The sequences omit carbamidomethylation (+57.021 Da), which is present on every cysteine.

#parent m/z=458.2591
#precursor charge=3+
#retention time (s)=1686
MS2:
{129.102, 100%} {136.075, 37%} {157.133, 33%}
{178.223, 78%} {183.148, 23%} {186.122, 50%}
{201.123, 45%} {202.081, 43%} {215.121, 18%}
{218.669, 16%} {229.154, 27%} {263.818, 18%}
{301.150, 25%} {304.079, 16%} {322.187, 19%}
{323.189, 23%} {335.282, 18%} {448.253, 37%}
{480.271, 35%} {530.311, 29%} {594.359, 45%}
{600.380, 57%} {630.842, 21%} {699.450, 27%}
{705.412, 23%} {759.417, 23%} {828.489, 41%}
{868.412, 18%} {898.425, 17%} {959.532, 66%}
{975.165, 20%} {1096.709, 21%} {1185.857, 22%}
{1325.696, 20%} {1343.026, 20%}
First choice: LSNVMEVPRVTK
Confidence: very likely
Molecular formula: C59H105N17O18S | Calculated mass: 1371.7544 Da | Share of listed intensity explained: 35% | Bond coverage: 5 of 11 | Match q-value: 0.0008 | Measured neutral mass: 1371.755 Da | Order not shown by the fragments: L1-S2, N3-V4, P8-K12
Peak labels: y1-H2O (129.102), b2 (201.123), internal SNV (301.150), y8^2 (480.271), y5 (600.380), y6 (699.450), y7 (828.489), y8 (959.532)

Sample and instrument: The proteins had been digested by trypsin. The fragmentation method was HCD, and the measurements were made on Orbitrap Fusion Lumos.